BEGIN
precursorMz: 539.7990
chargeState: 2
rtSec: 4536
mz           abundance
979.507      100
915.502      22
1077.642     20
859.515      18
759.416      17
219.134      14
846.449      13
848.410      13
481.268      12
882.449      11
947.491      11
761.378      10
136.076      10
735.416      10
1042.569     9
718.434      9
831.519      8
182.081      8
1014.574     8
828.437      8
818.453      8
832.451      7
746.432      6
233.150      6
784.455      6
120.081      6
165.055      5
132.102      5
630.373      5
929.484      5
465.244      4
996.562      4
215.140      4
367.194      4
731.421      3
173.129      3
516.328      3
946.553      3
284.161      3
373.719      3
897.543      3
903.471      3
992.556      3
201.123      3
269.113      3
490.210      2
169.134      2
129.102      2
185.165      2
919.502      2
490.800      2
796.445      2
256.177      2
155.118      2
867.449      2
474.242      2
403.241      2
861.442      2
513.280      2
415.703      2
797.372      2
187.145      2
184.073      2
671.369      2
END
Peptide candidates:
- VRFLNESTL, probability 99%
Mods: none | Chemical formula: C48H79N13O15 | Theoretical neutral mass: 1077.5819 Da | Precursor error: +1.5 ppm | Matched intensity: 46% | Bond coverage: 8 of 8 | Taxon: Homo sapiens | Measured neutral mass: 1077.583 Da | Stretches of unproven order: none
Fragment matches:
- 120.081: immonium F
- 132.102: y1
- 215.140: y2-H2O
- 233.150: y2
- 256.177: b2
- 403.241: b3
- 465.244: b8-H2O(2+)
- 474.242: b8(2+)
- 481.268: y8-H2O(2+)
- 516.328: b4
- 630.373: b5
- 731.421: a6
- 759.416: b6
- 818.453: a7
- 828.437: b7-H2O
- 846.449: b7
- 919.502: a8
- 929.484: b8-H2O
- 947.491: b8
- 979.507: y8

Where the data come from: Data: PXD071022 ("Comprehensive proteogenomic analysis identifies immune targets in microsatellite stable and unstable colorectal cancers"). This one is from Homo sapiens. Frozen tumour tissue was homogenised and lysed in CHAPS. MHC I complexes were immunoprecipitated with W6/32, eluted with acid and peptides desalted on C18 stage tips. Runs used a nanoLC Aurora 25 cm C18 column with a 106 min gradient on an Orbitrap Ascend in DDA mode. Conditions of this sample: material: primary tumor tissue (colon); clinical group: colorectal adenocarcinoma; extract: HLA class I peptides (W6/32 immunoprecipitation). Enzyme field: none; sample not digested. The mass spectrometer used for acquisition was Orbitrap Ascend.